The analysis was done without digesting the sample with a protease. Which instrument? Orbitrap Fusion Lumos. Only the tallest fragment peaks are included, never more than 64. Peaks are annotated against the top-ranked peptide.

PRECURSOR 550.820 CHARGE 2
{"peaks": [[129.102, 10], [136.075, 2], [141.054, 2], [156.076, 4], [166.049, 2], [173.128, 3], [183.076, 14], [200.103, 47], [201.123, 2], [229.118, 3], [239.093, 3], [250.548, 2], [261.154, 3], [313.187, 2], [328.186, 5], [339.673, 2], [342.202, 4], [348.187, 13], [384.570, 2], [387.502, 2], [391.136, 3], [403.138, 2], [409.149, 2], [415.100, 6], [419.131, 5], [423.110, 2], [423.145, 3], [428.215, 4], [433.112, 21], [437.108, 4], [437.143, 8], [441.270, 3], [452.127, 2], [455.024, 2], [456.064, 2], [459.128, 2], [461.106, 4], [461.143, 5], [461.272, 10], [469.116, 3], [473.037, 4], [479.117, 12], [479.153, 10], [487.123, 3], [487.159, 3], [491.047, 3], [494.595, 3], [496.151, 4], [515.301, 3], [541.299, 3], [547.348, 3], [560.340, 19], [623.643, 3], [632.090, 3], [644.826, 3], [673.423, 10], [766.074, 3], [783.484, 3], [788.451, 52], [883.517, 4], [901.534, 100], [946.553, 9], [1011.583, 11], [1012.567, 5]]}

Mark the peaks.
261.154 = y2 +NK, 348.187 = y3 +S, 461.272 = y4 +I, 560.340 = y5 +V, 673.423 = y6 +I, 788.451 = y7 +D, 901.534 = y8 +I, 515.301 = y9++ +Q, 200.103 = b2 +AQ, 313.187 = b3 +I, 428.215 = b4 +D, 541.299 = b5 +I, 129.102 = y1-H2O, 883.517 = y8-H2O, 1011.583 = y9-H2O, 1012.567 = y9-NH3, 183.076 = b2-NH3, 173.128 = internal-IS-CO, 201.123 = internal-IS, 229.118 = internal-ID, 328.186 = internal-DIV, 342.202 = internal-IDI, 441.270 = internal-IDIV

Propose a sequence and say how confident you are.
AQIDIVISNK (confidence 99%)

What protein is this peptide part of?
Trifunctional purine biosynthetic protein adenosine-3 (GART, P22102), residues 835 to 844.

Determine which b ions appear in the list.
b2, b3, b4 and b5.

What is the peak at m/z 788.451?
That peak, m/z 788.451, is y7: the last 7 residues (DIVISNK), charge 1+.